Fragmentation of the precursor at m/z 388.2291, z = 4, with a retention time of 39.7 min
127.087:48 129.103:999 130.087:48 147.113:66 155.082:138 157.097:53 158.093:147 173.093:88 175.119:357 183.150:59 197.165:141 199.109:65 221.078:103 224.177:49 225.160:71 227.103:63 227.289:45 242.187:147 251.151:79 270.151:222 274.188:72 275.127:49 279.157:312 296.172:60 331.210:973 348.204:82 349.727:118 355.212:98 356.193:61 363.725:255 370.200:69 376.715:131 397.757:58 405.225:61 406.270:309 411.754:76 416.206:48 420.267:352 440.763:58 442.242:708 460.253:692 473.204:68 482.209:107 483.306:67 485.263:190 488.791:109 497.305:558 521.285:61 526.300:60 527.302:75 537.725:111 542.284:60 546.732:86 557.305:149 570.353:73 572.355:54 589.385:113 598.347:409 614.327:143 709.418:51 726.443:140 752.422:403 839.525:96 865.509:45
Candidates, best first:
* KLPIHHIPGPEGVR (confident, 99%)
Molecular formula: C71H116N22O17; Calculated monoisotopic mass: 1548.8889 Da; Cleavages seen: 10 of 13; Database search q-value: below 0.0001; Protein: GDP-mannose 3,5-epimerase (At5g28840, Q93VR3); Precursor neutral mass: 1548.887 Da
Peaks accounted for: int PG-CO at 127.087; int GV-CO at 129.103; int PG at 155.082; int GV at 157.097; y1-NH3 at 158.093; y1 at 175.119; int PE-CO at 199.109; b2-H2O at 224.177; b2-NH3 at 225.160; int PE at 227.103; b2 at 242.187; int IH at 251.151; y5-H2O(2+) at 270.151; y2 at 274.188; int HH at 275.127; y5(2+) at 279.157; y3 at 331.210; int PIH at 348.204; b6-NH3(2+) at 355.212; y7(2+) at 356.193; b6(2+) at 363.725; int HIPG at 405.225; b7-NH3(2+) at 411.754; b7(2+) at 420.267; y4-H2O at 442.242; y4 at 460.253; int PIHH at 485.263; b9-NH3(2+) at 488.791; b9(2+) at 497.305; y5 at 557.305; b5-NH3 at 572.355; b5 at 589.385; int PIHHI at 598.347; y6 at 614.327; b6-NH3 at 709.418; b6 at 726.443; b7 at 839.525

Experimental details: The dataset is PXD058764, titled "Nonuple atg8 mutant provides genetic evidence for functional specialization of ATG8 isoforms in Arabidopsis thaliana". Sampled organism(s): Arabidopsis thaliana. Seedlings in ½ MS or nitrogen-free ½ MS overnight, 50 µM biotin 1 h; streptavidin pull-down, on-bead trypsin digestion; nanoLC C18 120 min gradient, Orbitrap Exploris 480 DDA with FAIMS (CV −45/−60/−75 V). The peptides result from digestion with trypsin. Spectra were acquired by HCD fragmentation; the instrument was Orbitrap Exploris 480.